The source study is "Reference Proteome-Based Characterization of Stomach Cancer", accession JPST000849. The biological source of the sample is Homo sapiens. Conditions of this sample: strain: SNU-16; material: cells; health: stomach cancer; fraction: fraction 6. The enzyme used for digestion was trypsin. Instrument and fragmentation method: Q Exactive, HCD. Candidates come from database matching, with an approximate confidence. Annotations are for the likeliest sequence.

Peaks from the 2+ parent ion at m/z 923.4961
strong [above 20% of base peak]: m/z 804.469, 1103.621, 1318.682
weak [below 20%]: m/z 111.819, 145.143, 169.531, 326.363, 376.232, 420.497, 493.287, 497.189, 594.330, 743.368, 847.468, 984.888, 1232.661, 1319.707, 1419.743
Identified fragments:
  493.287 y4
  594.330 y5 +T
  804.469 y7 +PL
  1103.621 y10 +PTT
  1318.682 y12 +SQ
  1419.743 y13 +T
  743.368 b8
Peptide matches:
1. LAGGQTSQPTTPLTSPQR(+6) - good
Modifications: a heavy SILAC label on R18
Theoretical neutral mass: 1844.9688 Da
Precursor error: +4.8 ppm
Cleavages seen: 6 of 17
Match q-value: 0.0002
Protein's organism: Homo sapiens
Stretches of unproven order: L1-Q5, S7-Q8, P9-T11, P12-L13, S15-R18